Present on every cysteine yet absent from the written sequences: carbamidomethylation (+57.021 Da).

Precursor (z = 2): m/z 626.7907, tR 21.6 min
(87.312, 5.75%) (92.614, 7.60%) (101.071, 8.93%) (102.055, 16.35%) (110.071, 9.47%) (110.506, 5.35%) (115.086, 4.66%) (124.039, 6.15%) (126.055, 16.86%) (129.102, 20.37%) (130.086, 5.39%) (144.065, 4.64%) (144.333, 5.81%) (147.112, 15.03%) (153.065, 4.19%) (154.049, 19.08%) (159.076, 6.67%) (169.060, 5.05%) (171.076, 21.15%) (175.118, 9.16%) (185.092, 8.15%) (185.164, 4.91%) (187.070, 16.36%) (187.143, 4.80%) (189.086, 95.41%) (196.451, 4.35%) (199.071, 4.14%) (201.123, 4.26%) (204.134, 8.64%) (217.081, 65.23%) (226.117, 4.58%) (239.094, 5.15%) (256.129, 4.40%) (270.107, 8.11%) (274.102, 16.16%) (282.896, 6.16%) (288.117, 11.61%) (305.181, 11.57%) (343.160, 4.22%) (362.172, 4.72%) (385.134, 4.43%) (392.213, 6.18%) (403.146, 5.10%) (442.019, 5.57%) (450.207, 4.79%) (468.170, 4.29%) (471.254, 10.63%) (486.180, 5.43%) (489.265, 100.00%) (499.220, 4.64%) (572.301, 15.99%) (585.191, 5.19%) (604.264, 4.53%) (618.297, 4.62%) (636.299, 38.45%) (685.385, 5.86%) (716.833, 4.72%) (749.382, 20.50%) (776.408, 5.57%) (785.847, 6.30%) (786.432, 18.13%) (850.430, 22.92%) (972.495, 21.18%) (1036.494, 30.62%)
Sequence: SEGETIM[+15.9949]PSTGK
Estimated confidence: 0.99
Other contenders: nothing close
PTMs: oxidation on M7 | Formula: C50H85N13O22S | Explained intensity: 74% | Bond coverage: 10 of 11 | Protein match: Coatomer subunit delta (ARCN1, A0A671UKN7) | Organism: Sparus aurata | Observed mass: 1251.567 Da
Marked peaks: y5 = 489.265; a2 = 189.086; b2 = 217.081; y6 = 636.299; y10 = 1036.494; y8 = 850.430; y10-CH4SO = 972.495; y7 = 749.382; y1-H2O = 129.102; y8-CH4SO = 786.432; internal-EG = 187.070; E immonium = 102.055; b3 = 274.102; y6-CH4SO = 572.301; y1 = 147.112; internal-GET = 288.117; y3 = 305.181; y5-H2O = 471.254; y2 = 204.134; internal-PS = 185.092; internal-GET-H2O = 270.107; internal-TG = 159.076; y4 = 392.213; y7-CH4SO = 685.385; b5-H2O = 486.180; y1-NH3 = 130.086; b4 = 403.146; internal-EG-H2O = 169.060; internal-TIM[+15.9949] = 362.172; b4-H2O = 385.134; internal-PSTG = 343.160; b2-H2O = 199.071

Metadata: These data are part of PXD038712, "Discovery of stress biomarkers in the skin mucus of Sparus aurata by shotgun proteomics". Sample from Sparus aurata. Sample details: material: skin mucus; treatment: hypoxia. Proteins were cut into peptides with trypsin. MS used: Q Exactive.